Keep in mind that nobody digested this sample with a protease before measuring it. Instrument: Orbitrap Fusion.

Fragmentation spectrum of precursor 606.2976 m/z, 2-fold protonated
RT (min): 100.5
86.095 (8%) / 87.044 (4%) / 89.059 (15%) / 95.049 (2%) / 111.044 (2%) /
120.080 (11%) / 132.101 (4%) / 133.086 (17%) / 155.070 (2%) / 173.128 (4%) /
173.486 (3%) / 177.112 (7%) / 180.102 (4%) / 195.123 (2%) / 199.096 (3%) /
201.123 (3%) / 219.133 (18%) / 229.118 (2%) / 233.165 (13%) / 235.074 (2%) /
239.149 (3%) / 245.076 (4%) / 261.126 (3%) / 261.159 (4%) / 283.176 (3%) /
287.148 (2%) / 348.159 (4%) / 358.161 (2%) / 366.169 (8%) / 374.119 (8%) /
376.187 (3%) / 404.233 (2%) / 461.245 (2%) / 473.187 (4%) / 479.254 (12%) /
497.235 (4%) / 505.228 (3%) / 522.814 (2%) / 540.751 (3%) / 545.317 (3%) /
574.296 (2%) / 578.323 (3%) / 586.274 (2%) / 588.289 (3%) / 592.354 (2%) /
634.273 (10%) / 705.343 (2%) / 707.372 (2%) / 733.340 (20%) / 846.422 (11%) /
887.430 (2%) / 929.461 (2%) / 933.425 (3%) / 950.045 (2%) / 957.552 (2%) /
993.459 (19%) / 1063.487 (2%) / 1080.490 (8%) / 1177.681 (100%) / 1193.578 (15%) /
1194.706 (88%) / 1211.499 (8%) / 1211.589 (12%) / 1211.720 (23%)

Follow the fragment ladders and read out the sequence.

For precursor m/z 606.2976 and charge 2+: neutral mass 1210.581 Da.

y ladder, read from the C-terminal end, beginning with water plus a proton (19.018):
y1 132.101: +113.083 = L/I
y2 219.133: +87.032 = S
y3 366.169: +147.036 = M(+15.99)
y4 479.254: +113.085 = L/I
y5 578.323: +99.069 = V
From the last y ion to the whole peptide (MH+): 633.26 = an unassigned stretch

b series, N-terminal end first, starting from the mass of a proton (1.007):
b2 261.159: +260.152 = a gap that fits F + L/I (order open)
b3 376.187: +115.028 = D
b4 505.228: +129.041 = E
b5 634.273: +129.045 = E
b6 733.340: +99.067 = V
b7 846.422: +113.082 = L/I
b8 993.459: +147.037 = M(+15.99)
b9 1080.490: +87.031 = S
Between the last b ion and the whole peptide (MH+ - H2O): 113.09 = L/I

Partial sequence: [gap 260.152]DEEVLM(+15.99)SL. I and L are not distinguished.

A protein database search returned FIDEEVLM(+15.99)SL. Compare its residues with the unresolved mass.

260.152 = FI (calculated 260.152)
The peptide's calculated mass is 1210.579 Da.

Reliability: 99%
Identified fragments:
immonium L/I	86.095
immonium F	120.080
y1	132.101
y2-H2O	201.123
y2	219.133
a2	233.165
b2	261.159
y3-H2O	348.159
internal IDE	358.161
y3	366.169
internal DEE	374.119
b3	376.187
y4-H2O	461.245
internal DEEV	473.187
y4	479.254
b4	505.228
parent-CH4SO^2	574.296
y5	578.323
b5	634.273
a6	705.343
b6	733.340
b7	846.422
y8-CH4SO	887.430
b8-CH4SO	929.461
y8-H2O	933.425
b8	993.459
b9	1080.490
parent	1211.589